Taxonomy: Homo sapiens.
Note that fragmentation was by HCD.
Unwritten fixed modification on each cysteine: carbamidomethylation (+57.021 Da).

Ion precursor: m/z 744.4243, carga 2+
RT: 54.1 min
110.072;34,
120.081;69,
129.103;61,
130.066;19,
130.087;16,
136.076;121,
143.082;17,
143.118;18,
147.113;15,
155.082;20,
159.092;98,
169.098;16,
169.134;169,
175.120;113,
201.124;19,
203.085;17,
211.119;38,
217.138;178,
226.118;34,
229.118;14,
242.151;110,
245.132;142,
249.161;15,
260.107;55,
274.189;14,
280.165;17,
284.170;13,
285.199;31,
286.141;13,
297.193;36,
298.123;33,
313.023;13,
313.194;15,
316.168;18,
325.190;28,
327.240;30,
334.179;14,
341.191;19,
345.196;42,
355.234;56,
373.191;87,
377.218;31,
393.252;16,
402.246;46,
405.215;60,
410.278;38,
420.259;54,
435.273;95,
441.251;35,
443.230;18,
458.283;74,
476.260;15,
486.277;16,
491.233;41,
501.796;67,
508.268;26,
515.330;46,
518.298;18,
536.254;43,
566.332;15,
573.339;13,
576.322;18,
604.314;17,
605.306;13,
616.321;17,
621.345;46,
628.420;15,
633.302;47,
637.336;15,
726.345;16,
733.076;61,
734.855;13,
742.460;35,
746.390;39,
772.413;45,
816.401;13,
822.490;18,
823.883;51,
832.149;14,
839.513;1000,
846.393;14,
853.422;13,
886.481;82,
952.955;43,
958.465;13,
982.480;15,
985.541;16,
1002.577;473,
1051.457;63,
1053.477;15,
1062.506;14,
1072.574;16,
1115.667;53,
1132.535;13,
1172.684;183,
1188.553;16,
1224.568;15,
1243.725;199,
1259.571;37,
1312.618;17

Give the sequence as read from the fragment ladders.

Precursor (2+) at m/z 744.4243: neutral mass 1486.834 Da.

y ladder, read from the C-terminal end, beginning with water plus a proton (19.018):
y1 175.120: +156.102 = R
y2 274.189: +99.069 = V
y3 402.246: +128.057 = Q
y4 515.330: +113.084 = L/I
y5 628.420: +113.090 = L/I
y6 742.460: +114.040 = N
y7 839.513: +97.053 = P
y8 1002.577: +163.064 = Y
y9 1115.667: +113.090 = L/I
y10 1172.684: +57.017 = G
y11 1243.725: +71.041 = A
Beyond the last y ion, up to the whole peptide (MH+): 244.12 = perhaps F + P, or L/I + M (order unknown)

b ions in order from the N-terminus, measured from a proton (1.007):
b2 245.132: +244.125 = perhaps F + P, or L/I + M (order unknown)
b3 316.168: +71.036 = A
b4 373.191: +57.023 = G
b5 486.277: +113.086 = L/I
b7 746.390: +260.113 = perhaps L/I + M(+15.99), or P + Y (order unknown)

That gives [gap 244.125]AGLYPNLLQVR; these steps do not settle the rest. Any L could be I.

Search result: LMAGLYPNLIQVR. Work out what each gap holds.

244.125 Da is LM, whose residues add up to 244.125.
The whole peptide comes to 1486.833 Da, against 1486.834 measured.

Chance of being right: 99%
Assignments:
136.076 → immonium Y
175.120 → y1
203.085 → internal MA
217.138 → a2
242.151 → internal IQ
245.132 → b2
260.107 → internal MAG
274.189 → y2
316.168 → b3
325.190 → internal PNL
334.179 → internal GLY
345.196 → a4
355.234 → internal LIQ
373.191 → b4
402.246 → y3
405.215 → internal AGLY
420.259 → y7^2
458.283 → a5
486.277 → b5
501.796 → y8^2
515.330 → y4
566.332 → internal PNLIQ
628.420 → y5
742.460 → y6
746.390 → b7
822.490 → y7-NH3
839.513 → y7
985.541 → y8-NH3
1002.577 → y8
1115.667 → y9
1172.684 → y10
1243.725 → y11